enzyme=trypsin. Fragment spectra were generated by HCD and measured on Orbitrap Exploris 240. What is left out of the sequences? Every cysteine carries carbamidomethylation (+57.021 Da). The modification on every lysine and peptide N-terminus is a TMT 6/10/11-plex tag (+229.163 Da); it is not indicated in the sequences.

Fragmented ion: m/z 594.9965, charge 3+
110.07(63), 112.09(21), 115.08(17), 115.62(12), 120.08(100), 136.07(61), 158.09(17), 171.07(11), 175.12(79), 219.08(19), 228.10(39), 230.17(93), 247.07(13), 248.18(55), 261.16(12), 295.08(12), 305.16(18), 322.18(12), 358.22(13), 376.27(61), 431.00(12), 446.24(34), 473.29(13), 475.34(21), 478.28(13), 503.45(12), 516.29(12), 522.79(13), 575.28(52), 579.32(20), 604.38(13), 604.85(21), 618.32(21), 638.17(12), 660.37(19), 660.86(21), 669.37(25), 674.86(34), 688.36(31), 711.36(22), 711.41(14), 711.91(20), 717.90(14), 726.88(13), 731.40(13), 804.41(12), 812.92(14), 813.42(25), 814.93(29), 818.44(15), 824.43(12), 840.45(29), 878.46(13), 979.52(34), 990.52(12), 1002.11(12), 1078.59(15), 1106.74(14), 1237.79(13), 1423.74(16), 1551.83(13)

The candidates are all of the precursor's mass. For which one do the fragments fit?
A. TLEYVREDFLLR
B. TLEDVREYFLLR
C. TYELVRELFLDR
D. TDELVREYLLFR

Answer: D, TDELVREYLLFR. How many b and y ions does each candidate match? 3 for A, 6 for B, 2 for C and 13 for D.

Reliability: high
Peak identities: 175.12 [y1 +R], 322.18 [y2 +F], 711.41 [y5 +YLL], 840.45 [y6 +E], 604.85 [y9^2 +LVR], 669.37 [y10^2 +E], 726.88 [y11^2 +D], 446.24 [b2 +TD], 575.28 [b3 +E], 688.36 [b4 +L], 618.32 [b8^2], 674.86 [b9^2 +L], 731.40 [b10^2 +L], 158.09 [y1-NH3], 305.16 [y2-NH3], 979.52 [y7-NH3], 1078.59 [y8-NH3], 660.37 [y10-H2O^2], 660.86 [y10-NH3^2], 261.16 [int(LF)], 112.09 [R-NH3 immonium], 120.08 [F immonium], 136.07 [Y immonium], 230.17 [tag ion]